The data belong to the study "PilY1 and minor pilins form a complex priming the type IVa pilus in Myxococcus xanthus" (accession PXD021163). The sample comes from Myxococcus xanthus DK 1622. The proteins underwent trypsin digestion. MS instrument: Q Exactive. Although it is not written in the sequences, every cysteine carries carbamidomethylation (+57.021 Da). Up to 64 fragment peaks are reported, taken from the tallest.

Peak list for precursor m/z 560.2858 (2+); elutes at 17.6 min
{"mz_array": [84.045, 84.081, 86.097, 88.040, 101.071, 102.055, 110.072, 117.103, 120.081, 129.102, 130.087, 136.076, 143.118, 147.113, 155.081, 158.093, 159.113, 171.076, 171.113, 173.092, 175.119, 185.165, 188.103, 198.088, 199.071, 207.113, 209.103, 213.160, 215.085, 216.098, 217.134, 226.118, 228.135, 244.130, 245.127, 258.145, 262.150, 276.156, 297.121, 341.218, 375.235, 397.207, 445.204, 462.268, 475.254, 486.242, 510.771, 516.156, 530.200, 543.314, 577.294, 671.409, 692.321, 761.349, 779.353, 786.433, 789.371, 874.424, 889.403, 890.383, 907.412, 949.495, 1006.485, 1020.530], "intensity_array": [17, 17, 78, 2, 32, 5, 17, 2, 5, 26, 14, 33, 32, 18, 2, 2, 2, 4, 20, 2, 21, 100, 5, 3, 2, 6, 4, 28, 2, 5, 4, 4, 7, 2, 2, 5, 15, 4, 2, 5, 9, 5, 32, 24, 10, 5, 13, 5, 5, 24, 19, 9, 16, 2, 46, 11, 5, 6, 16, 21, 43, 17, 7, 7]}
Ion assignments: imm(Q-NH3) = 84.045, imm(L/I) = 86.097, imm(D) = 88.040, imm(Q) = 101.071, y1-NH3 = 158.093, y1 = 175.119, a2 = 185.165, int QS-CO = 188.103, int QS-H2O = 198.088, b2 = 213.160, int QS = 216.098, int VQ = 228.135, y2-NH3 = 245.127, y2 = 262.150, b3 = 341.218, y3 = 375.235, y8-H2O++ = 445.204, y4 = 462.268, y5 = 577.294, y6 = 692.321, y7-H2O = 761.349, y7 = 779.353, y8-H2O = 889.403, y8-NH3 = 890.383, y8 = 907.412, y9 = 1006.485
Match: LVQSDDSLSR (99%)
Mods: none | Calculated mass: 1118.5568 Da | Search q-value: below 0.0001 | Species: Myxococcus xanthus | Neutral mass: 1118.557 Da
Apparently also in the isolation window: VAYDKPGLEK [z=2] - y1 = 147.113, b2 = 171.113, y2 = 276.156, y5 = 543.314, y6 = 671.409, y7 = 786.433, y8 = 949.495, y9 = 1020.530